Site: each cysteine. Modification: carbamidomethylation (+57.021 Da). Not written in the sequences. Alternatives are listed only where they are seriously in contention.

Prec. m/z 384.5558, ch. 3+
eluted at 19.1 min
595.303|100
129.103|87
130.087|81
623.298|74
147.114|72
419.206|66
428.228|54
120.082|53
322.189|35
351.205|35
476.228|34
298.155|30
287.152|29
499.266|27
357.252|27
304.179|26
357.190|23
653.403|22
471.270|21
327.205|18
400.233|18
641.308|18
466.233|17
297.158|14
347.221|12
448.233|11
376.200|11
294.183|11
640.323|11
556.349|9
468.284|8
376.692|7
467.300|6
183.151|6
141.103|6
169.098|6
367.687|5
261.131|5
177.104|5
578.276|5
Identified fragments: 147.114 y1 | 357.252 y3 | 556.349 y5 | 653.403 y6 | 327.205 y6++ | 357.190 b3 | 428.228 b4 | 499.266 b5 | 129.103 y1-H2O | 130.087 y1-NH3 | 467.300 y4-H2O | 468.284 y4-NH3 | 400.233 a4 | 471.270 a5 | 297.158 int(PAQ)
Sequence: RAEAAPAQPLK
Reliability: 0.99
Other contenders: n/a
Mods: none | Monoisotopic mass: 1150.6459 Da | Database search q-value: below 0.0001 | Taxon: Trichoplusia ni

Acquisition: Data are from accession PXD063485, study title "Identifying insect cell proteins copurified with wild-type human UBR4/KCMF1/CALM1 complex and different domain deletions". Organism: Trichoplusia ni. Recorded for this sample: strain: High Five cells; material: purified recombinant human UBR4/KCMF1/CALM1 complex with copurified insect proteins; extract: HisTrap affinity and size-exclusion purification. Proteins were cut into peptides with trypsin. Mass spectrometer: Orbitrap Exploris 480. Fragmentation method: HCD.